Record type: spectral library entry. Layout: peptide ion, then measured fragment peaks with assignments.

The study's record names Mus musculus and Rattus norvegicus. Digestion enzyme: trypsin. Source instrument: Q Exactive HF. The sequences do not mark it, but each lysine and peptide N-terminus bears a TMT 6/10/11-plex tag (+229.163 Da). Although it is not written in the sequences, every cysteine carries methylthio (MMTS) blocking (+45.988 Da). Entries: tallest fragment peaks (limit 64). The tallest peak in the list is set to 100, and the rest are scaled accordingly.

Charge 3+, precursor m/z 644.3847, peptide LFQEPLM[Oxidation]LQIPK
473.326  100% [y2]
747.419  51% [b4]
230.169  48% [cleaved tag]
343.252  29% [b1]
490.320  21% [b2]
376.273  20% [y1]
957.557  18% [b6]
618.376  15% [b3]
120.080  11% [imm(F)]
586.408  11% [y3]
358.176  11% [internal-PLM[Oxidation]]
255.096  10%
315.257  9% [a1]
792.436  9%
719.427  8% [a4]
1104.587  7% [b7]
920.488  7%
183.148  7% [internal-PL-CO]
422.739  7%
400.273  6%
211.143  6% [internal-PL]
389.182  6% [internal-M[Oxidation]LQ]
479.280  6% [y6-NH3^2+]
590.382  5% [a3]
242.148  5% [internal-LQ]
507.346  5%
844.471  5% [b5]
188.159  5%
374.214  4%
214.153  4% [internal-LQ-CO]
472.324  3%
552.795  2%
233.130  2% [internal-LM[Oxidation]-CO]
1040.593  2% [b7-CH4SO]
485.362  2%
175.118  2%
939.542  2% [b6-H2O]
237.166  2% [y2^2+]
462.325  2% [a2]
176.159  2%
705.400  2%
714.466  2% [y4]
929.560  2% [a6]
505.314  2%
186.151  2%
623.051  2% [precursor-CH4SO^3+]
339.200  2% [internal-QIP]
827.551  2% [y5]
792.508  2%
443.154  2%
599.321  2% [internal-PLM[Oxidation]LQ]
197.128  2%
228.133  2%
531.368  2%
456.339  2%
513.354  2%
379.205  1%
465.281  1%
340.184  1% [internal-EPL]
209.090  1%
261.125  1% [internal-LM[Oxidation]]
169.132  1%
208.439  1%
241.079  1%
Confidence: 0.99

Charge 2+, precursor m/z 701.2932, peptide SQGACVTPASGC
922.427  100% [b7]
230.169  88% [cleaved tag]
821.379  79% [b6]
722.312  76% [b5]
573.316  73% [b4]
376.273  72%
502.279  52% [b3]
141.101  49%
169.096  48%
480.155  45% [y5]
545.321  41% [a4]
475.342  40%
120.080  36%
861.519  33%
186.111  32%
471.206  32%
694.314  29% [a5]
574.409  27%
258.106  25%
256.128  24% [internal-PAS]
177.031  23%
317.200  22% [b1]
168.014  22% [y1]
445.257  22% [b2]
793.385  19% [a6]
225.035  19% [y2]
214.106  19%
878.404  18%
904.416  16% [b7-H2O]
489.358  16%
342.163  16%
703.452  16%
122.009  15%
145.060  15%
894.435  14% [a7]
461.718  14%
241.080  14%
932.555  13%
136.075  13%
238.117  11% [internal-PAS-H2O]
181.096  11%
417.263  11% [a2]
312.066  11% [y3]
462.144  7% [y5-H2O]
110.071  7%
921.428  7%
452.711  7%
295.138  7%
642.336  7%
209.090  7%
343.252  7%
289.205  7% [a1]
542.242  6%
804.500  6%
199.106  6%
383.102  6% [y4]
442.320  5%
843.510  5%
183.112  5%
240.096  5%
682.928  5%
175.118  5%
313.149  5% [internal-PASG]
188.158  5%
Confidence: 0.99

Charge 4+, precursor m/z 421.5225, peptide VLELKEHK
230.169  100% [cleaved tag]
376.273  49% [y1]
110.071  46% [imm(H)]
571.362  31% [b3]
329.237  26% [b1]
585.876  24% [b6^2+]
442.320  21% [b2]
521.354  20% [b5^2+]
513.331  16% [y2]
301.242  15% [a1]
120.080  14%
257.169  12% [y2^2+]
417.270  8% [precursor-NH3^4+]
571.878  7%
500.318  7% [y4^2+]
467.293  7%
175.118  6%
602.368  6%
386.256  6%
188.159  6%
543.367  6% [a3]
417.020  6% [precursor-H2O^4+]
301.688  5%
453.296  5%
505.315  5%
510.323  5%
642.374  5% [y3]
553.847  5%
509.320  5%
556.861  5% [y5^2+]
186.152  4%
229.165  4%
330.268  4%
488.813  4%
509.989  4%
313.242  4%
436.605  4% [b7^3+]
312.684  4% [y3-H2O^2+]
221.102  3%
371.576  3% [y5^3+]
701.470  3%
156.076  3%
507.358  3%
553.348  3% [b3-H2O]
452.284  3% [y7^3+]
471.347  3% [internal-LK]
432.270  3%
398.765  3%
302.532  3%
328.253  3%
248.179  3%
249.097  3%
600.387  2% [internal-ELK]
369.242  2%
482.327  2%
487.305  2% [internal-KE]
504.314  2%
176.159  2%
414.326  2% [a2]
442.609  2%
621.380  2% [y6^2+]
173.148  2%
585.378  2%
344.740  2%
Confidence: 0.99

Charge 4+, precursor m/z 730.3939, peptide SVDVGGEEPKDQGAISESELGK
433.294  100% [y2]
230.169  53% [cleaved tag]
546.378  41% [y3]
531.294  39% [b3]
914.472  24% [b14^2+]
971.014  20% [b15^2+]
376.273  19% [y1]
873.443  14% [b7]
473.326  13%
786.416  13% [b11^2+]
630.363  12% [b4]
1002.486  12% [b8]
762.454  12% [y5]
687.384  11% [b5]
675.419  11% [y4]
317.200  11% [b1]
850.948  10% [b12^2+ 13C]
744.403  10% [b6]
136.075  10%
586.301  10%
217.080  9% [internal-SE]
175.118  9%
501.283  8%
1187.585  8% [b19^2+ 13C]
199.070  7% [internal-SE-H2O]
743.402  7%
698.853  7%
715.378  6%
850.441  6% [b12^2+]
686.378  6%
845.452  6% [a7]
878.953  6% [b13^2+]
189.086  5% [internal-SE-CO]
1014.528  5% [b16^2+]
570.341  5% [internal-PKD]
1079.551  5% [y16-NH3^2+]
473.290  5% [internal-KD]
1187.086  5% [b19^2+]
1178.584  5% [b19-NH3^2+]
416.268  5% [b2]
402.215  5%
978.527  5% [y7]
900.971  5%
1005.525  5% [b16-H2O^2+]
755.421  5% [internal-PKDQG]
186.152  5%
698.388  5%
386.258  5%
587.368  4%
301.174  4%
120.080  4%
188.158  4%
826.457  4% [internal-PKDQGA]
286.102  4%
409.272  3%
173.149  2%
244.091  2% [internal-DQ]
906.461  2%
814.437  2%
515.299  2%
455.315  2% [internal-PK]
201.122  2% [internal-IS]
432.292  2%
891.491  2% [y6]
Confidence: 0.99

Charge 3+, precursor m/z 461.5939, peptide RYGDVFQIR
361.193  100% [b4^2+]
120.080  91% [imm(F)]
175.118  49% [y1]
325.200  41%
662.394  36% [y5]
273.174  35%
704.353  35% [b4-NH3]
563.327  29% [y4]
136.075  25% [imm(Y)]
158.091  23% [y1-NH3]
548.288  23% [b7^2+]
230.169  21% [cleaved tag]
369.242  20%
416.256  19% [y3]
116.070  16%
112.086  14% [imm(R-NH3)]
115.086  14%
492.774  13%
484.261  13% [b6^2+]
613.829  12%
589.327  12% [b3-NH3]
231.648  11%
721.380  10% [b4]
376.273  10%
410.728  10% [b5^2+]
532.305  10% [b2-NH3]
165.101  10%
344.247  9%
399.232  9% [y3-NH3]
341.247  9%
276.133  9% [internal-FQ]
156.112  9%
288.201  8% [y2]
534.292  8%
193.638  6% [b1^2+]
197.127  5%
271.175  5% [y2-NH3]
159.091  5%
613.331  5%
416.233  5%
504.309  5%
628.385  5%
529.314  4%
475.342  4%
303.680  4% [b3^2+]
359.027  4%
1095.573  4% [b7]
768.379  4%
582.321  4%
196.143  4%
172.627  4%
361.170  4%
455.591  4% [precursor-H2O^3+]
749.373  4%
501.320  3%
623.281  3%
602.312  3%
247.195  3%
120.076  3%
113.070  3%
289.682  3%
147.112  3%
480.311  3%
214.153  3%
Confidence: 0.99